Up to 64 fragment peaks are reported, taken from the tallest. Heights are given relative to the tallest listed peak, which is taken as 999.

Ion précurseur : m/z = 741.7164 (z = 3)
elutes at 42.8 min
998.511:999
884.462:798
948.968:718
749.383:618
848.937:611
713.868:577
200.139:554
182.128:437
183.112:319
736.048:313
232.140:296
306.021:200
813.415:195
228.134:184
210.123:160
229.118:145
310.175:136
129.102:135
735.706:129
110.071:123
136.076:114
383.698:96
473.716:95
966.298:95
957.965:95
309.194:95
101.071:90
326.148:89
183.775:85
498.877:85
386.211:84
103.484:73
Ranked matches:
#1 QVVEAAQAPIQERLEAEEGR (0.90)
PTMs: none; Molecular formula: C93H155N29O34; Mass error: -0.8 ppm; Neutral mass: 2222.127 Da; Order taken from the database: Q1-V2, P9-E18, G19-R20
Fragment matches: y2 +GR = 232.140; y12^2 = 713.868; y13^2 +A = 749.383; y14^2 +Q = 813.415; y15^2 +A = 848.937; y16^2 +A = 884.462; y17^2 +E = 948.968; y18^2 +V = 998.511; b2 +QV = 228.134; b2-H2O = 210.123; b3-H2O = 309.194; b3-NH3 = 310.175; a1 = 101.071; a2 = 200.139; prec-H2O^3 = 735.706; prec-NH3^3 = 736.048; int VE = 229.118

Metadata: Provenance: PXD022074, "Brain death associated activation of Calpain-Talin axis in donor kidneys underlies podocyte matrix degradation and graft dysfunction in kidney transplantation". The sample was prepared from Homo sapiens. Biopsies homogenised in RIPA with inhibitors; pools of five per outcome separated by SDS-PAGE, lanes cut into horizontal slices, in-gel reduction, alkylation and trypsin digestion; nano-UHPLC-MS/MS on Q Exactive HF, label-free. The sample: run type: fraction series; material: kidney cortex biopsy, pooled; fraction: gel slice 11. The digest was prepared with trypsin. Mass spectrometer: Q Exactive HF.